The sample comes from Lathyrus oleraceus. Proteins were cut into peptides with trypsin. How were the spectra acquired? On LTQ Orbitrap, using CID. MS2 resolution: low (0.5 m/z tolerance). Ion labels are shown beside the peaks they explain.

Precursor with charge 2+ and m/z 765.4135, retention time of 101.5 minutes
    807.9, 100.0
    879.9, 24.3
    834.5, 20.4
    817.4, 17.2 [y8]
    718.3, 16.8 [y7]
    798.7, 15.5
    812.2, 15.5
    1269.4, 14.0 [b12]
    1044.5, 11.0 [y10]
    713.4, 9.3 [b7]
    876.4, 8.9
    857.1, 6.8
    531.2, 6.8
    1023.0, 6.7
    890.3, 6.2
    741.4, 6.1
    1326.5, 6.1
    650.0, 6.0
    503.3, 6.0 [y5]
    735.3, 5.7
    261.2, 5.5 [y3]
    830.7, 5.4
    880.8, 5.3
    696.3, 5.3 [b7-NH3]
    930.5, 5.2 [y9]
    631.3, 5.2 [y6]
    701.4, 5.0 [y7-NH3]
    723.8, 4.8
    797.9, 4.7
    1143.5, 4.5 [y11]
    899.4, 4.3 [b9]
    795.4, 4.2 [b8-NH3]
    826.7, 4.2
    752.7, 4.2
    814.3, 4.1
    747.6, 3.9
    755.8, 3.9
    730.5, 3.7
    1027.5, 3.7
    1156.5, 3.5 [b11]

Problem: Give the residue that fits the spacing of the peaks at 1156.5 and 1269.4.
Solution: A gap of 112.9 fits leucine or isoleucine (L/I), residue mass 113.1.

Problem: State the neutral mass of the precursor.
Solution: 1528.812 Da, obtained as 2 × (m/z − 1.00728).

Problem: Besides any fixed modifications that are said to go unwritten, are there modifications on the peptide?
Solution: No reportable modification.

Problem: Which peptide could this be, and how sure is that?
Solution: SAEVVNIVSQELGGK, high, 99%

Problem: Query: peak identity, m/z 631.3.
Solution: m/z 631.3: y6, the last 6 residues (QELGGK), charge 1+.

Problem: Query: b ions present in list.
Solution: b7, b9, b11 and b12.